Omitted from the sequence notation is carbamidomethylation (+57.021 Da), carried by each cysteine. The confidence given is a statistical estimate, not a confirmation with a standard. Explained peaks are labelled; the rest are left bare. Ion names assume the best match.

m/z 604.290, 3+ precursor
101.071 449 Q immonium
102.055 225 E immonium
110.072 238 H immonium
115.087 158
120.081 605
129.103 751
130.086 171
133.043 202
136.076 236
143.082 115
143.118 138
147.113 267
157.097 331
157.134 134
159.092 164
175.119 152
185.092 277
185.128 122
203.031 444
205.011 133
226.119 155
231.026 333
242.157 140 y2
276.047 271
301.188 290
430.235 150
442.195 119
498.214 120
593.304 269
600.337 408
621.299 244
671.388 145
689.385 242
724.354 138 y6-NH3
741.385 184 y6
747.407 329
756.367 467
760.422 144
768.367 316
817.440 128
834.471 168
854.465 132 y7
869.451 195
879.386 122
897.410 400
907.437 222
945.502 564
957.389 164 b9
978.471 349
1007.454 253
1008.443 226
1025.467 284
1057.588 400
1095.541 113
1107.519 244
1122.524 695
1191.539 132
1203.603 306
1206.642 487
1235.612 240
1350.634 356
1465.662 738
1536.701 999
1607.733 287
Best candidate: DSHVSSSEQLQELESK(+8.01)
Reliability: 0.35
Close rivals: something else (0.65)

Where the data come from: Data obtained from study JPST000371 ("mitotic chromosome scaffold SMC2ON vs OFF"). Taxonomy: Gallus gallus. Mitotic chromosome scaffolds isolated from SILAC-labelled cells with SMC2 on or off, mixed, digested and analysed by LC-MS/MS with HCD on an LTQ Orbitrap Velos. Sample details: material: mitotic chromosome scaffold; silac mix: SMC2 on versus SMC2 off. The proteins had been digested by trypsin. Acquisition was done on LTQ Orbitrap Velos.